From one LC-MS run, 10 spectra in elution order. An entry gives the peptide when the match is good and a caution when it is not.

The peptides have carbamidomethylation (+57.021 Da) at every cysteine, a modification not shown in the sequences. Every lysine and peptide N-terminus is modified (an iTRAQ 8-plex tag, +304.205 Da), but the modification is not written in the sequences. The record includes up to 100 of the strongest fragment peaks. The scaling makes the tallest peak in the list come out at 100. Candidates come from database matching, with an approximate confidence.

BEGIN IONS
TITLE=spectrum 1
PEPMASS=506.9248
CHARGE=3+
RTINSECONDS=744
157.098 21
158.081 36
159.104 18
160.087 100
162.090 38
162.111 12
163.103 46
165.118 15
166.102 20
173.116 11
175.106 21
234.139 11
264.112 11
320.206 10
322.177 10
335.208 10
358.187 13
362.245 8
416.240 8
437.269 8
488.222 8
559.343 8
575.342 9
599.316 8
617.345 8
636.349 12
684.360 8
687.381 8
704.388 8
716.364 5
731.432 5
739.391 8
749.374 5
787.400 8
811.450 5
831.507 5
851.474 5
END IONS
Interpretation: none found

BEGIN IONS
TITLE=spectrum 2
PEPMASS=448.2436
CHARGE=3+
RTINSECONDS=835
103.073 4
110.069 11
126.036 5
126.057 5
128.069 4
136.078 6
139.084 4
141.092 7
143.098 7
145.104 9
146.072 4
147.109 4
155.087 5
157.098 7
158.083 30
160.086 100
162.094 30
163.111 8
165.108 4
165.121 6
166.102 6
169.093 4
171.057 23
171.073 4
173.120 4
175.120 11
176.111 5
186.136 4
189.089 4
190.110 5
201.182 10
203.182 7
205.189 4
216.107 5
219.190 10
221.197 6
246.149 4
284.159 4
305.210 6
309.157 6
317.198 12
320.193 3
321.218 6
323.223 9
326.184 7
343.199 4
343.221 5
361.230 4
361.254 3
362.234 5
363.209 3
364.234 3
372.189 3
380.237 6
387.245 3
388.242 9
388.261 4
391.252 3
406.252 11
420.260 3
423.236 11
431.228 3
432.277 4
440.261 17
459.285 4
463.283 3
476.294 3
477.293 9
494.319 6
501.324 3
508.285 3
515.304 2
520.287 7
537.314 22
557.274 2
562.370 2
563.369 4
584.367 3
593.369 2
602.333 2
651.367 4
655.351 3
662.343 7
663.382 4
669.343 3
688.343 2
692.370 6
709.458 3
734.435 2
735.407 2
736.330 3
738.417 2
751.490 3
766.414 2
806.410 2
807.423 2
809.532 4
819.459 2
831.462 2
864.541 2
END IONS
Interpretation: none found

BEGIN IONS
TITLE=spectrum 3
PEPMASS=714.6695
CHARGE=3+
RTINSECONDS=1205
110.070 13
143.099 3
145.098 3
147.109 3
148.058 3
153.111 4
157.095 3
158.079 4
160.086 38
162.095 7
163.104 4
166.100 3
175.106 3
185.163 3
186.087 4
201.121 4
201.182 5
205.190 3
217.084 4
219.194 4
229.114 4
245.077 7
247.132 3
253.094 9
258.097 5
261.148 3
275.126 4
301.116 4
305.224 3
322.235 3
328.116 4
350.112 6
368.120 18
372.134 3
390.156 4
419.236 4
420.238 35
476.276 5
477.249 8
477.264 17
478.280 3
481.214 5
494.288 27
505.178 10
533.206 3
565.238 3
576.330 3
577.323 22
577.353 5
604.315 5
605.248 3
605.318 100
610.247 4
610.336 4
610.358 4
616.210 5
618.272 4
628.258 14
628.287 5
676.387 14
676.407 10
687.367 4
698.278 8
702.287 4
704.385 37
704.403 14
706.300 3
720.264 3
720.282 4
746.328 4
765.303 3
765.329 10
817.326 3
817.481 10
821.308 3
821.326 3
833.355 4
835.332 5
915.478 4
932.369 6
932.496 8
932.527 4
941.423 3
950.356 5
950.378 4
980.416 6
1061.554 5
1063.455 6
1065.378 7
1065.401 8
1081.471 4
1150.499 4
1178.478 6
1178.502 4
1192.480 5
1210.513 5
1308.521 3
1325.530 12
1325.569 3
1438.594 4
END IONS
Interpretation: not identified

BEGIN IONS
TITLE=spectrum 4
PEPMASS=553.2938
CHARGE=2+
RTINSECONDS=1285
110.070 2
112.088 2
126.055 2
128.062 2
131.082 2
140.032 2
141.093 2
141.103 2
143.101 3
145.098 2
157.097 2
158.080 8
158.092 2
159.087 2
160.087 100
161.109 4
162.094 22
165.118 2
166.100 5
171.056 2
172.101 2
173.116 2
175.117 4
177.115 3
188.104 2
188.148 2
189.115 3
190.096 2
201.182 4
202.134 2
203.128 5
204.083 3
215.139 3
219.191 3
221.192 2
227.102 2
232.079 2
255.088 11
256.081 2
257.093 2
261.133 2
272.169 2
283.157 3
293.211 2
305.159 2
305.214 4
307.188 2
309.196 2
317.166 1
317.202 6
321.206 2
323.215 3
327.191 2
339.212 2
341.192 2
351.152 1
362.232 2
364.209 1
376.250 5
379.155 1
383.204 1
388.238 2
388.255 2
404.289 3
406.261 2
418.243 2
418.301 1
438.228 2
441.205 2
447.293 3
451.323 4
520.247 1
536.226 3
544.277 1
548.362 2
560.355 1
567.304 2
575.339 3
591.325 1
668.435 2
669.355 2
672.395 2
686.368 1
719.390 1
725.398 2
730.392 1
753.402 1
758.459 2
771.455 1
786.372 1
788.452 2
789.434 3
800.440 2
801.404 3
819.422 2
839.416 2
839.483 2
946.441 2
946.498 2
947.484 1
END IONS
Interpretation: no reliable match

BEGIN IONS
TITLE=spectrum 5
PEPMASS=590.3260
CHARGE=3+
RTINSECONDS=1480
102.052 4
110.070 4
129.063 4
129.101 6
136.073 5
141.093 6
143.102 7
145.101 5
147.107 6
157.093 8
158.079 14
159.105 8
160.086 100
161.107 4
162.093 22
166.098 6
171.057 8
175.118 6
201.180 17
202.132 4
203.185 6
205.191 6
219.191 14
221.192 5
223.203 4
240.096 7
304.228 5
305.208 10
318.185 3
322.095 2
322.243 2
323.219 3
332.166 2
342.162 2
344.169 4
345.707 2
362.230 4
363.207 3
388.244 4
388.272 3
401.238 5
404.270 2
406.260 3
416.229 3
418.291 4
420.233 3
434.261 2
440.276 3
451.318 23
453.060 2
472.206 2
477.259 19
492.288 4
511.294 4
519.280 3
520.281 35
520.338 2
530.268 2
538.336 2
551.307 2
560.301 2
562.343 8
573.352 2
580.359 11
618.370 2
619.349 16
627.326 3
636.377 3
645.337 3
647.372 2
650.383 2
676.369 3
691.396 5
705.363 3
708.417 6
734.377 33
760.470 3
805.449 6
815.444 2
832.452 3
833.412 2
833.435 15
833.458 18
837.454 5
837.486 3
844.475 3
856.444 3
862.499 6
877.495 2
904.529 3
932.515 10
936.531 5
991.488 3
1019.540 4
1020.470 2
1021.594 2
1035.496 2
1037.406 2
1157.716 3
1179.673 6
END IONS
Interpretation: unknown

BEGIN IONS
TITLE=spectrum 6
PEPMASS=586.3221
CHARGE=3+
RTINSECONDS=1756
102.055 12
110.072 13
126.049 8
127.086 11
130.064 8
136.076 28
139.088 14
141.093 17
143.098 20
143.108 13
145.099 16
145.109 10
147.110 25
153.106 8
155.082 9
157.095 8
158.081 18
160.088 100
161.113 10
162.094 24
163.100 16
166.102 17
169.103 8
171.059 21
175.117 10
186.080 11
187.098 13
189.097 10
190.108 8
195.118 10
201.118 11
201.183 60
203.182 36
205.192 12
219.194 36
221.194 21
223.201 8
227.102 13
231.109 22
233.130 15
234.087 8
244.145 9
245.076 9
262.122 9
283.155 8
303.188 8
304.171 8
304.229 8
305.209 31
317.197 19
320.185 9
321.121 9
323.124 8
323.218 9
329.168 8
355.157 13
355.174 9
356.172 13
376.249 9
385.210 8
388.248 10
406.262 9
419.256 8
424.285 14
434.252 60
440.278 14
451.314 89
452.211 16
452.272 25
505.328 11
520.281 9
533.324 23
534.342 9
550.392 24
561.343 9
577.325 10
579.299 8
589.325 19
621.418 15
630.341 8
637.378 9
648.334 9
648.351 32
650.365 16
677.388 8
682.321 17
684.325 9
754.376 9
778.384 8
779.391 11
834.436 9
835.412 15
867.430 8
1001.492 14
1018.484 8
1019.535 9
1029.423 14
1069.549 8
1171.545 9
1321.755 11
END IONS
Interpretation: no confident match

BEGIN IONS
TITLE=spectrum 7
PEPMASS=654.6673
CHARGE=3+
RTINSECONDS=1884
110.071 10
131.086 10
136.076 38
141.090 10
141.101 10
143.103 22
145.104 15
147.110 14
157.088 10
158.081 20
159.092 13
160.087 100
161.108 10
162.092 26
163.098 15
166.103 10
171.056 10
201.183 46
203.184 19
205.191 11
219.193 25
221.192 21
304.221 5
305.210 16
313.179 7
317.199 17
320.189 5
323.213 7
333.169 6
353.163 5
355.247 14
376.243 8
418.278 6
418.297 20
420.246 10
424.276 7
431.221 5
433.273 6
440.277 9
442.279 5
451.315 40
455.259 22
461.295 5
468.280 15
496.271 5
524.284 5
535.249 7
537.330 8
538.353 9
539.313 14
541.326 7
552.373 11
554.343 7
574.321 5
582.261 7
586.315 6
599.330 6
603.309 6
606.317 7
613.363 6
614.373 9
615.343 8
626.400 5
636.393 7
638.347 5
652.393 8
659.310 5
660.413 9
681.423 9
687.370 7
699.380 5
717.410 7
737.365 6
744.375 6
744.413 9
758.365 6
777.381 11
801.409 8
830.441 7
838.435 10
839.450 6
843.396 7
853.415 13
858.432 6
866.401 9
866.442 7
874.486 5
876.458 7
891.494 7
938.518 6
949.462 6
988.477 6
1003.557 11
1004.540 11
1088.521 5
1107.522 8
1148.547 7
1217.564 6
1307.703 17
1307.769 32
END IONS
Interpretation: FYEGTADEMYK, 65%
Fragment ions: 136.076 -> imm(Y); 305.210 -> whole tag; 451.315 -> y1+; 614.373 -> y2+; 615.343 -> b2+; 744.375 -> b3+; 801.409 -> b4+; 1088.521 -> b7+; 1217.564 -> b8+

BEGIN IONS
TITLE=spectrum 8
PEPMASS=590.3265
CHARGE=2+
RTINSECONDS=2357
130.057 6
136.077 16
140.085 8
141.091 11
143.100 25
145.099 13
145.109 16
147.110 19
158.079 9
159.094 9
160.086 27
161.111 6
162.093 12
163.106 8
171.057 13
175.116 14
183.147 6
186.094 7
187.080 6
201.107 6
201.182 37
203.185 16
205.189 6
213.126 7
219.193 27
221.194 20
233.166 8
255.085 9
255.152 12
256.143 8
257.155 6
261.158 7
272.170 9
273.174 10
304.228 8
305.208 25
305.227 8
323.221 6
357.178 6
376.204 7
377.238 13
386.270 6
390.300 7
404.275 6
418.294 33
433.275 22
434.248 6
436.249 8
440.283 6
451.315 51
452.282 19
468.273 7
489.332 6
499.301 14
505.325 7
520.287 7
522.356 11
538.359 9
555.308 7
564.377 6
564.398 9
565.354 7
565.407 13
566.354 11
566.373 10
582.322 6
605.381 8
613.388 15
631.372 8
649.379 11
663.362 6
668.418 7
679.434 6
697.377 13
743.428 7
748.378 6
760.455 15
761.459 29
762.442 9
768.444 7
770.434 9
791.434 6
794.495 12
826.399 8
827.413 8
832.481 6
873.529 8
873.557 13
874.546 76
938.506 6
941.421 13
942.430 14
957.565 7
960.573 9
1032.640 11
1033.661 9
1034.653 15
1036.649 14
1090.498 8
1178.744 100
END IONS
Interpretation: no reliable match

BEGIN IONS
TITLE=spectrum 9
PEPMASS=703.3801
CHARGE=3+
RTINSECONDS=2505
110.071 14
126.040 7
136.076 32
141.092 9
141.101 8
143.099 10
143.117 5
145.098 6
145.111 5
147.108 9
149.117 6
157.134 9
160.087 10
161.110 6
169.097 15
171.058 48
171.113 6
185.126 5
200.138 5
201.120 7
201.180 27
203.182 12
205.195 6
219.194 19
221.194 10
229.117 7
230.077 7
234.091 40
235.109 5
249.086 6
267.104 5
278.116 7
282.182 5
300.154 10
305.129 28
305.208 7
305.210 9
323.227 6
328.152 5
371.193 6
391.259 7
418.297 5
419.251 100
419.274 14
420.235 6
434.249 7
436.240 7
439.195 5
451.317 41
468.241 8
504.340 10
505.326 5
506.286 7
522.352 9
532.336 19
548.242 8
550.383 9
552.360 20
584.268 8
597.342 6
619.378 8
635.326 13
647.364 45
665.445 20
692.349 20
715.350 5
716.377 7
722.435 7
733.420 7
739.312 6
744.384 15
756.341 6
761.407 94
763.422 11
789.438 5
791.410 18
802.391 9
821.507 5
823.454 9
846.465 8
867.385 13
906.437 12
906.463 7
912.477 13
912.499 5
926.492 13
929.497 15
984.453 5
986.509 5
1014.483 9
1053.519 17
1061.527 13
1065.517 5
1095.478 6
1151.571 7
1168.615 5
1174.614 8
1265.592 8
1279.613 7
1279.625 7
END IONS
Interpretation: NSIYSGLEAFGDVK, 55%
Fragment ions: 136.076 -> imm(Y); 305.210 -> whole tag; 391.259 -> a1+; 419.251 -> b1+; 451.317 -> y1+; 506.286 -> b2+; 550.383 -> y2+; 619.378 -> b3+; 722.435 -> y4+; 926.492 -> b6+; 1151.571 -> b8-NH3+; 1168.615 -> b8+

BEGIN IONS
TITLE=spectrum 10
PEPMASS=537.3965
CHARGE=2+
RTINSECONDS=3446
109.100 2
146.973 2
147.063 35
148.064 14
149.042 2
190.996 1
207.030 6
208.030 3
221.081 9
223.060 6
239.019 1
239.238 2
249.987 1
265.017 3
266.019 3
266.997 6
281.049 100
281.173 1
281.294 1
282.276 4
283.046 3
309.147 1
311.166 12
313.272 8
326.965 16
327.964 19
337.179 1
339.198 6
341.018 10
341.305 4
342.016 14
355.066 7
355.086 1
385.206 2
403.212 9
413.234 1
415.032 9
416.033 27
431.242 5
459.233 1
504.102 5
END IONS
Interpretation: not identified

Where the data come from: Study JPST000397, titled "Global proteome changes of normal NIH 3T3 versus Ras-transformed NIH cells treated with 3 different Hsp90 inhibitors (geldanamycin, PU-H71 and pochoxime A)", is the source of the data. Sample: Mus musculus. Conditions of this sample: material: cultured fibroblast cells; time: 24 h treatment; medium: DMEM with 10% fetal bovine serum; mixed in run: normal NIH-3T3 and Ras-transformed NIH-3T3 cells treated with vehicle (DMSO), geldanamycin, PU-H71 or pochoxime A. Enzyme: trypsin. Acquired on TripleTOF 5600.